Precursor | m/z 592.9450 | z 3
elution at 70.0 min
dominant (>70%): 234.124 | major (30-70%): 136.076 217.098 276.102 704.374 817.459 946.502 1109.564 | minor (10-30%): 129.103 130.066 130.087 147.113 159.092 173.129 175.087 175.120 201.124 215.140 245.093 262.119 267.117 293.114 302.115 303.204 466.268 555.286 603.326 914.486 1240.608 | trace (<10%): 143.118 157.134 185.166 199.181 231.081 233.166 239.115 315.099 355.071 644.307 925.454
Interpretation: NFSGMMYEITHYGVK (prob. 99%)
Modifications: none | Elemental formula: C80H117N19O23S2 | Error: +6.8 ppm | Bonds covered: 10 of 14 | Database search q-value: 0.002 | Stretches of unproven order: N1-F2, S3-M5, G13-V14
Labelled peaks:
ion	m/z
y1-H2O	129.103
y1-NH3	130.087
imm. Y	136.076
y1	147.113
internal IT	215.140
a2	234.124
internal TH	239.115
b2-NH3	245.093
b2	262.119
internal SGM	276.102
internal YE	293.114
y3	303.204
y4	466.268
y9 2+	555.286
y5	603.326
y6	704.374
y7	817.459
y8	946.502
y9	1109.564
y10	1240.608

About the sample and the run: The study asks how complete ammonia oxidizers (comammox Nitrospira), ammonia-oxidizing bacteria and archaea contribute to nitrification in oligotrophic carbonate-rock groundwater with different ammonium and oxygen levels. Metaproteomics of filtered groundwater biomass from four wells (oxic and oxygen-deficient aquifers) was used to confirm in situ expression of nitrification proteins, alongside qPCR, amplicon, metagenomic and 15N-incubation data. Conditions of this sample: material: groundwater filter biomass (0.2 µm); setting: karstic carbonate rock aquifer groundwater; extract: phenol-chloroform protein extract, in-gel tryptic digest. Digestion was done with trypsin. Mass spectrometer Q Exactive HF, fragmentation HCD.